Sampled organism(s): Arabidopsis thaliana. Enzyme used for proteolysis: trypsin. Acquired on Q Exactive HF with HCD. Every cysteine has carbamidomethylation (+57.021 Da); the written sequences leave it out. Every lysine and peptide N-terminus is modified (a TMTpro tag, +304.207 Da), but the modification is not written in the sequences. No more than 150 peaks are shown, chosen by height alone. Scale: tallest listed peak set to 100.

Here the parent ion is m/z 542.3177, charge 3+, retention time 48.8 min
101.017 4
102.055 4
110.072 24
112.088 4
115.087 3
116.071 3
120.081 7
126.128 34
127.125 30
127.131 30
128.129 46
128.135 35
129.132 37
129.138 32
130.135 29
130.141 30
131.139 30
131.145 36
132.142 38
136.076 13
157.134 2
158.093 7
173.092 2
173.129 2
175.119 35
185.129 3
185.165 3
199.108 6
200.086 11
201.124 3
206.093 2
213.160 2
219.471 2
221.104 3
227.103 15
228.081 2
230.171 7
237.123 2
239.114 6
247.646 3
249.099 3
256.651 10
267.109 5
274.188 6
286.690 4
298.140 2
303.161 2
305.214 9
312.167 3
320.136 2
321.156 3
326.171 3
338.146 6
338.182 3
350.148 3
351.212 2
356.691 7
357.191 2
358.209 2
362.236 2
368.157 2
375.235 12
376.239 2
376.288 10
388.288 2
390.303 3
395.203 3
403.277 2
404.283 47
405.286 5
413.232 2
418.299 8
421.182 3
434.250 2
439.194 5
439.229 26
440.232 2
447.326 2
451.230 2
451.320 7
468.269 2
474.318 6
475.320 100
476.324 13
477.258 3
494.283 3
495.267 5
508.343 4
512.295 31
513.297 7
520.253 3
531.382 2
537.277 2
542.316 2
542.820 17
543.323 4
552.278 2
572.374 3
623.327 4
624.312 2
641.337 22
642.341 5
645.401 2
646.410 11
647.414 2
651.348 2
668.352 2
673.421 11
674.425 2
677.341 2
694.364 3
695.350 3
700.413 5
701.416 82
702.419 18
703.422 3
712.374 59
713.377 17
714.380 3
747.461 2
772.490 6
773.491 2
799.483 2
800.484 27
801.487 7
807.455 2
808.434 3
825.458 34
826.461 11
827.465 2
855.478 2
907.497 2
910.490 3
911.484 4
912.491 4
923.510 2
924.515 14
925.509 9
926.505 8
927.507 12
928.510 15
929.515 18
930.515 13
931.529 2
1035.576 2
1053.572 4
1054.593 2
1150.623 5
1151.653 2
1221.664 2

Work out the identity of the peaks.
immonium E 102.055 | immonium H 110.072 | immonium R-NH3 112.088 | reporter ion 126.128 | reporter ion 127.125 | reporter ion 127.131 | reporter ion 128.129 | reporter ion 128.135 | reporter ion 129.132 | reporter ion 129.138 | reporter ion 130.135 | reporter ion 130.141 | reporter ion 131.139 | reporter ion 131.145 | reporter ion 132.142 | int. IA-CO 157.134 | y1-NH3 158.093 | int. TV-CO 173.129 | y1 175.119 | int. IA 185.129 | int. VI-CO 185.165 | int. PE-CO 199.108 | int. TV 201.124 | int. VI 213.160 | int. HT-H2O 221.104 | int. PE 227.103 | int. HT 239.114 | y4-H2O++ 247.646 | int. EH-H2O 249.099 | y4++ 256.651 | int. EH 267.109 | y2 274.188 | int. APE 298.140 | cleaved tag 305.214 | y5-H2O++ 312.167 | int. AEH-H2O 320.136 | int. PEV 326.171 | int. AEH 338.146 | int. HTV 338.182 | int. EHT-H2O 350.148 | y6++ 356.691 | y6++ isotope 357.191 | y3-NH3 358.209 | int. EHT 368.157 | y3 375.235 | y3 isotope 376.239 | a1 376.288 | b1 404.283 | b1 isotope 405.286 | y7++ 413.232 | int. AEHT 439.194 | a2 447.326 | int. IAEH 451.230 | b2 475.320 | b2 isotope 476.324 | y4-H2O 494.283 | y4-NH3 495.267 | y4 512.295 | y4 isotope 513.297 | precursor+++ 542.316 | b3 572.374 | y5-H2O 623.327 | y5-NH3 624.312 | y5 641.337 | y5 isotope 642.341 | a4 673.421 | a4 isotope 674.425 | y6-H2O 694.364 | y6-NH3 695.350 | b4 701.416 | b4 isotope 702.419 | b4 2nd isotope 703.422 | y6 712.374 | y6 isotope 713.377 | y6 2nd isotope 714.380 | a5 772.490 | a5 isotope 773.491 | b5 800.484 | b5 isotope 801.487 | y7-H2O 807.455 | y7-NH3 808.434 | y7 825.458 | y7 isotope 826.461 | y7 2nd isotope 827.465 | y8-NH3 907.497 | y9 1053.572 | y10 1150.623 | y11 1221.664

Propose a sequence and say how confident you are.
VAPEVIAEHTVR - confident, 99%

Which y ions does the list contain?
y1, y2, y3, y4, y5, y6, y7, y9, y10 and y11.

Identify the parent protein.
Fructose-bisphosphate aldolase 6, cytosolic (FBA6, Q9SJQ9), residues 238 to 249.